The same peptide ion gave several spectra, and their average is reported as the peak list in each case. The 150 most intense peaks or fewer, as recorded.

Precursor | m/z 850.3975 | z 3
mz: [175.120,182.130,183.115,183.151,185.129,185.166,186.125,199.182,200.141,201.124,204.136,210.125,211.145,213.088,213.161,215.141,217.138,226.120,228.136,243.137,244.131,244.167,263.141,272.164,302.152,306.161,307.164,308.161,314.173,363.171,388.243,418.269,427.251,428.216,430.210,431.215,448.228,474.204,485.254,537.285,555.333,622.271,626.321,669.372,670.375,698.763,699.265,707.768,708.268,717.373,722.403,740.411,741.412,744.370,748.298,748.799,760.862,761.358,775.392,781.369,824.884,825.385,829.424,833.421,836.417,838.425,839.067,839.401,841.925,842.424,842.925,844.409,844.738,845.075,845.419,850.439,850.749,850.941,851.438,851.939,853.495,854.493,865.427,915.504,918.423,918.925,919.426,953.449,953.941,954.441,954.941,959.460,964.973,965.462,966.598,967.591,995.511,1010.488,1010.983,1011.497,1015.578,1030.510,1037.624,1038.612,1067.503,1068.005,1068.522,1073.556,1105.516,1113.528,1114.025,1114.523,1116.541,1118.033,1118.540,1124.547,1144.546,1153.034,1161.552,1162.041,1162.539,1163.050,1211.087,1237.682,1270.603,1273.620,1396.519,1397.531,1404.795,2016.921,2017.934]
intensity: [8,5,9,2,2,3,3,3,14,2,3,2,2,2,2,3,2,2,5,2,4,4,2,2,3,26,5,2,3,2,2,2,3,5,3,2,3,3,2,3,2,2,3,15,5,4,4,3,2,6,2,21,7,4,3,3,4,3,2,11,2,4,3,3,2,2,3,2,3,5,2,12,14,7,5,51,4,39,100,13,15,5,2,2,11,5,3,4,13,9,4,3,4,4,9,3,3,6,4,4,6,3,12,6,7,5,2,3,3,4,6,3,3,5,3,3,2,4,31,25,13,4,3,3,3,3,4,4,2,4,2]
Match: QVSTNLAWEHN[Deamidated]RFPWNFDMR [90%]; QVSTNLAWEHNRFPWN[Deamidated]FDMR [10%]
Formula: C115H161N33O32S
Bond coverage: 12 of 19
Protein match: Agmatinase (speB, P60651)
Taxon: Escherichia coli
Matched peaks (best match):
m/z 175.120: y1
m/z 306.161: y2
m/z 965.462: y7
m/z 760.862: y11^2
m/z 825.385: y12^2
m/z 918.423: y13^2
m/z 953.941: y14^2
m/z 1010.488: y15^2
m/z 1067.503: y16^2
m/z 1118.033: y17^2
m/z 1161.552: y18^2
m/z 1211.087: y19^2
m/z 228.136: b2
m/z 1153.034: y18-NH3^2
m/z 210.125: b2-H2O
m/z 626.321: b6-NH3
m/z 1113.528: b18-H2O^2
m/z 200.141: a2
m/z 844.409: p-H2O^3
m/z 431.215: int FPW
m/z 485.254: int NLAW
m/z 307.164: y2 13C
m/z 761.358: y11^2 13C
m/z 844.738: p-H2O^3 13C
m/z 845.075: p-H2O^3 13C2
m/z 845.419: p-H2O^3 13C3
m/z 918.925: y13^2 13C
m/z 919.426: y13^2 13C2
m/z 954.441: y14^2 13C
m/z 954.941: y14^2 13C2
m/z 1010.983: y15^2 13C
m/z 1011.497: y15^2 13C2
m/z 1068.005: y16^2 13C
m/z 1068.522: y16^2 13C2
m/z 1114.025: b18-H2O^2 13C
m/z 1114.523: b18-H2O^2 13C2
m/z 1118.540: y17^2 13C
m/z 1162.041: y18^2 13C
m/z 1162.539: y18^2 13C2
m/z 1163.050: y18^2 13C3

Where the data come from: The sample originates from Escherichia coli. Ion dissociation was performed by HCD.